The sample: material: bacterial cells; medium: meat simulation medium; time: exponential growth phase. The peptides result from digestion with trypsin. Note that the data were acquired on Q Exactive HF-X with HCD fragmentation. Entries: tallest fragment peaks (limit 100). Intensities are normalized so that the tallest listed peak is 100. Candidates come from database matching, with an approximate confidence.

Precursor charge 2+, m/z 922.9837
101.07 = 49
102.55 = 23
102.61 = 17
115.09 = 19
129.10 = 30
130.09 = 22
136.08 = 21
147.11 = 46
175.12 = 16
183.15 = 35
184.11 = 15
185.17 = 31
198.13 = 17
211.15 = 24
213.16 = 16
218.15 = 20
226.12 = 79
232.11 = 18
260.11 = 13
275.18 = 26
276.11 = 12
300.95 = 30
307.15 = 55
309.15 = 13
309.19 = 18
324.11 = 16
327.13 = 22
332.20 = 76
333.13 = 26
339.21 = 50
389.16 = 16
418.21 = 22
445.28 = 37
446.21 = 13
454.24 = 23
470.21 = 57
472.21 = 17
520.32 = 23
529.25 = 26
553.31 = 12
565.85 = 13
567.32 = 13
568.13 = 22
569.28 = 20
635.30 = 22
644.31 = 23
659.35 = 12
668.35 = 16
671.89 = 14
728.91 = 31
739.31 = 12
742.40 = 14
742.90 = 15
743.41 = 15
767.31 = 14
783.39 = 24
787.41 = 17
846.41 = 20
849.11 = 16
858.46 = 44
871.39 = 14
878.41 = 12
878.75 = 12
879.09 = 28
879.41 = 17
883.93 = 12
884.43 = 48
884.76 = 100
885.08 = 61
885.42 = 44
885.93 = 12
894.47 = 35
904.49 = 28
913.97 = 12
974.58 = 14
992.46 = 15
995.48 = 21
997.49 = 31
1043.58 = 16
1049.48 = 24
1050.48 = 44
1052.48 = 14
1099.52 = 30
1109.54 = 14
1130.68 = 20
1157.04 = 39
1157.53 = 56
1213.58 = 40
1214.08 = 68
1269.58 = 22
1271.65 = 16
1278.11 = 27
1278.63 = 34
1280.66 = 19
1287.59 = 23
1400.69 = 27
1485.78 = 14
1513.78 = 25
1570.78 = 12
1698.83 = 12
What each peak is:
101.07	a1+
129.10	y1-H2O+
130.09	y1-NH3+
147.11	y1+
218.15	y2+
232.11	a2+
260.11	b2+
275.18	y3+
327.13	internal-NPD
332.20	y4+
389.16	b3+
445.28	y5+
565.85	y11++
635.30	b11-H2O++
644.31	b11++
671.89	y13++
728.91	y14++
871.39	b7+
913.97	p-H2O++
974.58	y10+
1130.68	y11+
1269.58	b11-H2O+
1287.59	b11+
1400.69	b12+
1485.78	a13+
1513.78	b13+
1570.78	b14+
1698.83	b16+
First choice: [+57.0215]-AMENPDRPFTAIIGGAK (possible, 45%); AM[+57.0215]ENPDRPFTAIIGGAK (unlikely, 15%); another sequence or form (possible, 40%)